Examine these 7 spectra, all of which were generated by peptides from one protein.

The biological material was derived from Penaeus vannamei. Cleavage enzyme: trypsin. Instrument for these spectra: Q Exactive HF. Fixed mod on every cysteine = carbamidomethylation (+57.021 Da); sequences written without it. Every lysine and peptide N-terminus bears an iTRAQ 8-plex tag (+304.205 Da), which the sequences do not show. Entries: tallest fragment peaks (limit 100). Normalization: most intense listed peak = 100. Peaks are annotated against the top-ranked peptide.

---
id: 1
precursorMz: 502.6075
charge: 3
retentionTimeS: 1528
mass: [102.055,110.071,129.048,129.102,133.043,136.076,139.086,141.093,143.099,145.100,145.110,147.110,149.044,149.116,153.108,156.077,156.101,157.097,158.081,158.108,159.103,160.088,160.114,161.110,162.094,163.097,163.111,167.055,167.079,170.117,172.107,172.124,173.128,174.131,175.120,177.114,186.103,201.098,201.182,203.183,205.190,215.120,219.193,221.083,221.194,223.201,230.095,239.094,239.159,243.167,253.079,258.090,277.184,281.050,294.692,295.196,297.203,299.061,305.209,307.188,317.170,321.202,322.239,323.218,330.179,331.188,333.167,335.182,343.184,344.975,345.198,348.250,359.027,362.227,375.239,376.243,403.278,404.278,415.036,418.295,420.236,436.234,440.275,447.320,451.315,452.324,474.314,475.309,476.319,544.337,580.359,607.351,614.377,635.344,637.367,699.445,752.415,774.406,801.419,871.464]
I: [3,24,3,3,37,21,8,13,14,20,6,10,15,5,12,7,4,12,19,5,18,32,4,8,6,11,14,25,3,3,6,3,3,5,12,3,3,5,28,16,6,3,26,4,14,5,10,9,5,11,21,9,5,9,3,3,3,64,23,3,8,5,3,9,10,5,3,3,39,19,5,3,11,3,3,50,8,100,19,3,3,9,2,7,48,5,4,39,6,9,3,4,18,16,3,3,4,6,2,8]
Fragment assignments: 133.043 (imm. C(cam)); 136.076 (imm. Y); 305.209 (intact tag); 348.250 (a(1)); 376.243 (b(1)); 436.234 (y(4)(2+)); 447.320 (a(2)); 451.315 (y(1)); 475.309 (b(2)); 607.351 (a(3)); 614.377 (y(2)); 635.344 (b(3)); 774.406 (y(3)); 871.464 (y(4))
Best candidate: AVCPCYK 99%

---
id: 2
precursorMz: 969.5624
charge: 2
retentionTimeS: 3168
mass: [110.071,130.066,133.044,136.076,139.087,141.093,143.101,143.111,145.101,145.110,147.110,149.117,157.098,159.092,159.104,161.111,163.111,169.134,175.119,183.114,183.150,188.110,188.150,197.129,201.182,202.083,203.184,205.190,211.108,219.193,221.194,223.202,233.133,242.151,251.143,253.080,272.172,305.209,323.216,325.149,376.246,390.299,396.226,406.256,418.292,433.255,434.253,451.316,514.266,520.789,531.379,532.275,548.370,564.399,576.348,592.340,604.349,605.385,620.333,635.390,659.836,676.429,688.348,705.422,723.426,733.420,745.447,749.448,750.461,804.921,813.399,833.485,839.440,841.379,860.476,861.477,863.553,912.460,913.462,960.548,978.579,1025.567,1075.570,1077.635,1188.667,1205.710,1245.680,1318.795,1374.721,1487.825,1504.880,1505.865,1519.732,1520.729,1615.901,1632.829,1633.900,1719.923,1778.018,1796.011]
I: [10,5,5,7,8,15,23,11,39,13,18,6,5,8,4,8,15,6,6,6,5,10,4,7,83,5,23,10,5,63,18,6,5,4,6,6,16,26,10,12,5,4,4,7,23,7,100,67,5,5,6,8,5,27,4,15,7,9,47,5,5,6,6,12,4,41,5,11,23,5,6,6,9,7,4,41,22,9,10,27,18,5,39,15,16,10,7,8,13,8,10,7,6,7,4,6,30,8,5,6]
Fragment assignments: 159.092 (imm. W); 242.151 (internal-LQ); 406.256 (a(1)); 434.253 (b(1)); 451.316 (y(1)); 564.399 (y(2)); 592.340 (a(2)); 620.333 (b(2)); 676.429 (y(3)-NH3); 705.422 (a(3)); 733.420 (b(3)); 750.461 (y(4)); 833.485 (a(4)); 861.477 (b(4)); 863.553 (y(5)); 960.548 (b(5)); 978.579 (y(6)); 1075.570 (b(6)); 1077.635 (y(7)); 1188.667 (b(7)); 1205.710 (y(8)); 1245.680 (b(8)); 1318.795 (y(9)); 1374.721 (b(9)); 1487.825 (b(10)); 1504.880 (y(10))
Best candidate: EWLQVDLGELK 99%

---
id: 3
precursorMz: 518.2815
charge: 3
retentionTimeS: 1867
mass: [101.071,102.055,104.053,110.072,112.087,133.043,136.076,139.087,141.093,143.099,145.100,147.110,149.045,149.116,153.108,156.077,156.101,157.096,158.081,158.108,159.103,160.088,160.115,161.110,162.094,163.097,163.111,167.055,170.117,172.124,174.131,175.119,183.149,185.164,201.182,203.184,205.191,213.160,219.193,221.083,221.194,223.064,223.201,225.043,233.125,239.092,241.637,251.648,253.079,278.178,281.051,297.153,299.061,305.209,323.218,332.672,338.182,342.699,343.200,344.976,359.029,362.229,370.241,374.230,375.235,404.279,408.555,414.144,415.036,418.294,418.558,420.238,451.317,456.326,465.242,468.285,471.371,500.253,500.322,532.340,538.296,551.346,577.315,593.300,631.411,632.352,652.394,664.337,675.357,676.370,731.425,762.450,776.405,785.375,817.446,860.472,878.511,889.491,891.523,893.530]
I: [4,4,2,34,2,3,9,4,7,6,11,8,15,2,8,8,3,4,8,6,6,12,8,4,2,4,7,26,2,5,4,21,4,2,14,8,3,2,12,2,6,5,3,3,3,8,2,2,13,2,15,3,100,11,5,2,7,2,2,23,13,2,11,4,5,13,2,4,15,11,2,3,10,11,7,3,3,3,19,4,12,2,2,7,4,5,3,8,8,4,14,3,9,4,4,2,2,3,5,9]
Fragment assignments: 101.071 (imm. Q); 110.072 (imm. H); 112.087 (imm. R-NH3); 133.043 (imm. C(cam)); 136.076 (imm. Y); 175.119 (y(1)); 338.182 (y(5)(2+)); 375.235 (y(3)); 465.242 (b(1)); 538.296 (y(4)); 593.300 (b(2)); 664.337 (b(3)); 675.357 (y(5)); 776.405 (y(6)); 889.491 (y(7))
Best candidate: CQALTHYVTR 99%

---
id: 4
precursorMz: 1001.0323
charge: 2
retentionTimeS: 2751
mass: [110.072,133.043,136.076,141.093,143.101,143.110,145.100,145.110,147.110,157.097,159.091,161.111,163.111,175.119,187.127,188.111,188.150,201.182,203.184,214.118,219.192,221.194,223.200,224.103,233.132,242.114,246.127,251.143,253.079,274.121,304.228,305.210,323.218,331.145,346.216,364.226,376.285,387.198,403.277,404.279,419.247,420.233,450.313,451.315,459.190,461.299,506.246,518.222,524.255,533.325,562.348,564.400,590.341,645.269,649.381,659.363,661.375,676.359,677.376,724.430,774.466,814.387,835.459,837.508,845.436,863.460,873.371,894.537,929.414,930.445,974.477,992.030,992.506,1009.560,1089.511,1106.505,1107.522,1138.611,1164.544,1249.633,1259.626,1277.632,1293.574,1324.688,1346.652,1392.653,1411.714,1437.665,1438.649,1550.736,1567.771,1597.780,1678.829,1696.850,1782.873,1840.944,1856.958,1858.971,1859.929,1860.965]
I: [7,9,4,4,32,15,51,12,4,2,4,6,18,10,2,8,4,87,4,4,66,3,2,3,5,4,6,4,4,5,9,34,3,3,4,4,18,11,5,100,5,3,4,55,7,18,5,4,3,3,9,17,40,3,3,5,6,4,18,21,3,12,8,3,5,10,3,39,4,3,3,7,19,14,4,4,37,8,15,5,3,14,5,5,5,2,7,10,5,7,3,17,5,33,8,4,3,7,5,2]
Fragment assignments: 133.043 (imm. C(cam)); 159.091 (imm. W); 246.127 (internal-LC-CO); 274.121 (internal-LC); 305.210 (intact tag); 331.145 (internal-GLC); 376.285 (a(1)); 404.279 (b(1)); 451.315 (y(1)); 461.299 (b(2)); 562.348 (a(3)); 564.400 (y(2)); 590.341 (b(3)); 649.381 (a(4)); 659.363 (b(4)-H2O); 677.376 (b(4)); 724.430 (y(3)); 835.459 (a(5)); 837.508 (y(4)); 845.436 (b(5)-H2O); 863.460 (b(5)); 894.537 (y(5)); 974.477 (b(6)-H2O); 992.030 (precursor-H2O(2+)); 992.506 (b(6)); 1009.560 (y(6)); 1089.511 (b(7)-H2O); 1107.522 (b(7)); 1138.611 (y(7)); 1164.544 (b(8)); 1249.633 (a(9)); 1259.626 (b(9)-H2O); 1277.632 (b(9)); 1324.688 (y(8)); 1411.714 (y(9)); 1437.665 (b(10)); 1550.736 (b(11)); 1597.780 (y(11))
Best candidate: VGESWEDGLCLK 99%

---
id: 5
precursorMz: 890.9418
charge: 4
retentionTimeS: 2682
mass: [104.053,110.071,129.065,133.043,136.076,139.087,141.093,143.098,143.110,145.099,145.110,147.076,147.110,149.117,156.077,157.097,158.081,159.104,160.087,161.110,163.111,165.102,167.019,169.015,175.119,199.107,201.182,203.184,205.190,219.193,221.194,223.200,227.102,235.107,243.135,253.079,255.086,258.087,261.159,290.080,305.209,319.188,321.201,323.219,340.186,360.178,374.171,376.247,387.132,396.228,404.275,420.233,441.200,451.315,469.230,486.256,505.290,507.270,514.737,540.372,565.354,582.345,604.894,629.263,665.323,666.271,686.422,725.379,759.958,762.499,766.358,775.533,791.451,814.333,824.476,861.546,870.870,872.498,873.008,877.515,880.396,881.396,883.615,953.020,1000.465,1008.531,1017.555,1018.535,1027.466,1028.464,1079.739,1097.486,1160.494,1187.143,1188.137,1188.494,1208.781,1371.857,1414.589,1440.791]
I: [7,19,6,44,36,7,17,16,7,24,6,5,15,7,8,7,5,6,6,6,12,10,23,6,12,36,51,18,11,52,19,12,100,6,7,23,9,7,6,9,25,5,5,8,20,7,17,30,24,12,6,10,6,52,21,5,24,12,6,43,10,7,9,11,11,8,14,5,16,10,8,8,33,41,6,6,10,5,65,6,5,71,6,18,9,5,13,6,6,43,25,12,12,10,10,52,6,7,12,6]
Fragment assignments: 133.043 (imm. C(cam)); 136.076 (imm. Y); 340.186 (internal-PEI); 374.171 (internal-PEF); 376.247 (b(1)); 387.132 (internal-CPE); 451.315 (y(1)); 469.230 (internal-PEIE); 505.290 (b(2)); 540.372 (y(4)(2+)); 582.345 (y(9)(3+)); 604.894 (y(5)(2+)); 629.263 (internal-PEIEC); 665.323 (b(3)); 666.271 (internal-PEFYE); 686.422 (y(6)(2+)); 759.958 (y(7)(2+)); 824.476 (y(8)(2+)); 873.008 (y(9)(2+)); 881.396 (b(5)); 883.615 (y(2)); 953.020 (y(10)(2+)); 1000.465 (a(6)); 1008.531 (y(11)-H2O(2+)); 1017.555 (y(11)(2+)); 1028.464 (b(6)); 1079.739 (y(4)); 1160.494 (a(7)); 1187.143 (y(14)(2+)); 1188.494 (b(7)); 1208.781 (y(5)); 1371.857 (y(6)); 1414.589 (b(9))
Best candidate: AECTDFCPEIECPEFYEPVKK 99%

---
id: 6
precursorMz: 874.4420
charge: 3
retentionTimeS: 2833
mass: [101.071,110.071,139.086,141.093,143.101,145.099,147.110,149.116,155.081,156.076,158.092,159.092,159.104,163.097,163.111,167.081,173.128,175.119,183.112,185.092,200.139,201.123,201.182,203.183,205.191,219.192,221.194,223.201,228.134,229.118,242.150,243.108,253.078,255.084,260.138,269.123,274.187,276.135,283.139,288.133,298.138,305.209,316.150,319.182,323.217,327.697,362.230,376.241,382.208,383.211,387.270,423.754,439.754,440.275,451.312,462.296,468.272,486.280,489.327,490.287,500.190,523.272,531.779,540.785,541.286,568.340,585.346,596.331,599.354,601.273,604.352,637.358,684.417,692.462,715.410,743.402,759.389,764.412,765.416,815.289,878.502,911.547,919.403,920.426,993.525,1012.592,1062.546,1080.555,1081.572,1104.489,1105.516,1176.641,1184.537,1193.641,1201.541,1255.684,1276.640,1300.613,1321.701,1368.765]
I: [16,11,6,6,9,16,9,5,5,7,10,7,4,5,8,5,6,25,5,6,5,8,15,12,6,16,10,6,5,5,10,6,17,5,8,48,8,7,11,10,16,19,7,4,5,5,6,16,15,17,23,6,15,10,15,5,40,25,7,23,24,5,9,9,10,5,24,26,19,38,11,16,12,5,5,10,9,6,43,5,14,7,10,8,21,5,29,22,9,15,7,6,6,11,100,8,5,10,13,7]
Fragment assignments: 101.071 (imm. Q); 158.092 (y(1)-NH3); 175.119 (y(1)); 274.187 (y(2)); 283.139 (internal-PGQ); 298.138 (internal-LDS-H2O); 316.150 (internal-LDS); 362.230 (b(1)); 382.208 (internal-QVPG); 387.270 (y(3)); 462.296 (a(2)); 490.287 (b(2)); 599.354 (y(5)); 601.273 (y(10)(2+)); 637.358 (b(3)); 759.389 (y(6)); 765.416 (b(4)); 878.502 (b(5)); 919.403 (y(7)); 920.426 (y(16)-NH3(2+)); 993.525 (b(6)); 1062.546 (b(7)-H2O); 1080.555 (b(7)); 1104.489 (y(9)); 1193.641 (b(8)); 1201.541 (y(10)); 1300.613 (y(11)); 1321.701 (b(9))
Best candidate: GQFQLDSLQVPGQCCPDIVR 99%

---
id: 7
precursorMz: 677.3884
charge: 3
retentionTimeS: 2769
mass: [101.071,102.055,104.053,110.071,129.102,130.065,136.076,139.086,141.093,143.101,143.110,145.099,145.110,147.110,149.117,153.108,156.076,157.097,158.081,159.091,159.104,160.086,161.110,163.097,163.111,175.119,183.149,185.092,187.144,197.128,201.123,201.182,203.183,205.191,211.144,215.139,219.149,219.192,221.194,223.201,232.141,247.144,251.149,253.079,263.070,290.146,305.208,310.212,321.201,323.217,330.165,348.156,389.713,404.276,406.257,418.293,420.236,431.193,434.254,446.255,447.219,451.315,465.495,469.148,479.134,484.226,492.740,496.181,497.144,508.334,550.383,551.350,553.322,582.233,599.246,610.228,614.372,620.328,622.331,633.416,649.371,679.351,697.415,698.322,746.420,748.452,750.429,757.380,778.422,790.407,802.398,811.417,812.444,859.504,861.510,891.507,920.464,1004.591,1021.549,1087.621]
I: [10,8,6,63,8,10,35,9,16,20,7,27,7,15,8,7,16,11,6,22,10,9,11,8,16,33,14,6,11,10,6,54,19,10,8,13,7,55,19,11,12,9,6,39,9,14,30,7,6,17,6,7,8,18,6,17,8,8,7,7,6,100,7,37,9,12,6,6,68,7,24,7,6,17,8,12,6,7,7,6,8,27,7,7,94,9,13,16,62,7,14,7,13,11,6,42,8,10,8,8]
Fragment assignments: 102.055 (imm. E); 104.053 (imm. M); 305.208 (intact tag); 406.257 (b(1)); 451.315 (y(1)); 550.383 (y(2)); 622.331 (b(3)); 633.416 (y(3)-CH4SO); 679.351 (b(4)); 697.415 (y(3)); 750.429 (a(5)); 778.422 (b(5)); 812.444 (y(4)); 891.507 (b(6)); 1004.591 (b(7)); 1087.621 (b(8)-H2O)
Best candidate: TSEGVIITLDM[Oxidation]VK 99%

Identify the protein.
Putative hemocytin (C7M84_019118, A0A3R7P7D5).